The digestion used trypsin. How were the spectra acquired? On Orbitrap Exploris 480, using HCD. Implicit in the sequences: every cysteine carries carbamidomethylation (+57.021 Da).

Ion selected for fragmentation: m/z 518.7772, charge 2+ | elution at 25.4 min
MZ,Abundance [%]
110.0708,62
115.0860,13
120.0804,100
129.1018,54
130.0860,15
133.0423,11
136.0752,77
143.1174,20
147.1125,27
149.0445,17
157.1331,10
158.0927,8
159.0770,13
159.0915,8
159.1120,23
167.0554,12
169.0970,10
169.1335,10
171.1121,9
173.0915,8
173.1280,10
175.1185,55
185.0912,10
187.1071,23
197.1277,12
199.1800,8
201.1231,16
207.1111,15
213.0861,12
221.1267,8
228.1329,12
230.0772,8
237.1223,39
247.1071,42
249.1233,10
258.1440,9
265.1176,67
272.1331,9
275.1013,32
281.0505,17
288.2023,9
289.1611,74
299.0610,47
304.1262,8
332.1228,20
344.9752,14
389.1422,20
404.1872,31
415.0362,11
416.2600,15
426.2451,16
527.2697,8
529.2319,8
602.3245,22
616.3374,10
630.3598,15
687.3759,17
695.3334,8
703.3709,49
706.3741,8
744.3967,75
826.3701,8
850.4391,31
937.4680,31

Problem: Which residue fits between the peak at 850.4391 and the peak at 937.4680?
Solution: A difference of 87.0289 is observed; it matches serine (S), residue mass 87.0320.

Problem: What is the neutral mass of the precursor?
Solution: It comes to 1035.540 Da, via (m/z − 1.00728) × 2.

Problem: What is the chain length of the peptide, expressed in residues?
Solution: The peptide is 9 residues long.

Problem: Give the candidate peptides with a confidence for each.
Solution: VSFTADQIR [0.99]

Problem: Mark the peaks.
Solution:
120.0804	Imm-F
158.0927	y1-17
159.1120	a2
169.0970	b2-18
175.1185	y1
187.1071	b2
288.2023	y2
416.2600	y3
602.3245	y5
703.3709	y6
850.4391	y7
937.4680	y8

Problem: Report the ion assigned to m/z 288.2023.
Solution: m/z 288.2023 is y2: the last 2 residues (IR), charge 1+.

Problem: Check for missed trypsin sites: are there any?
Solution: It has none.

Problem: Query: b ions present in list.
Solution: b2.

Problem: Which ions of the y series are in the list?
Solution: y1, y2, y3, y5, y6, y7 and y8.